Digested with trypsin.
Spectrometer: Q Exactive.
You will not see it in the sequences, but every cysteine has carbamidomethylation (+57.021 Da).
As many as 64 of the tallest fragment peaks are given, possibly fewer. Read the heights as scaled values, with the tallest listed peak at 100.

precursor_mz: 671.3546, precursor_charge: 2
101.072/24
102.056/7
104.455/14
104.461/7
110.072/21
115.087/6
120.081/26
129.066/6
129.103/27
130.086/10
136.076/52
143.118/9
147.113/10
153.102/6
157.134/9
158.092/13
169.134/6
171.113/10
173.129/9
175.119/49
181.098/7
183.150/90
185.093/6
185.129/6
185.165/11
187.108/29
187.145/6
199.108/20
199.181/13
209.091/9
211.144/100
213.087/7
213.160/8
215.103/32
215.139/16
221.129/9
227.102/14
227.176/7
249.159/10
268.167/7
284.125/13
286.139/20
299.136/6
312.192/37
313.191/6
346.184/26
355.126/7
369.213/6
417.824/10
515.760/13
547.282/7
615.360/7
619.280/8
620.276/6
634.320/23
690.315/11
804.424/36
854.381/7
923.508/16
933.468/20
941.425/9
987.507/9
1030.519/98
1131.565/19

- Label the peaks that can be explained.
  y1 = 175.119; y5 = 547.282; y6 = 634.320; y8 = 804.424; y9 = 933.468; y10 = 1030.519; y10++ = 515.760; y11 = 1131.565; b2 = 211.144; b3 = 312.192; y1-NH3 = 158.092; a2 = 183.150; GI-CO internal = 143.118; GI internal = 171.113; TP-H2O internal = 181.098; LT-CO internal = 187.145; TP internal = 199.108; PE-H2O internal = 209.091; LT internal = 215.139; PE internal = 227.102; PEG internal = 284.125; immonium E = 102.056

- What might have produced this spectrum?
  * PLTPEGISAETAR, probability 99%

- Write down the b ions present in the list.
  b2 and b3.

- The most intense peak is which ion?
  The identity of the m/z 211.144 peak is b2: the first 2 residues (PL), charge 1+.

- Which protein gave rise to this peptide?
  Glutamate--cysteine ligase (gshA, Q7WES2), residues 332 to 344.

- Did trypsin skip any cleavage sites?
  None.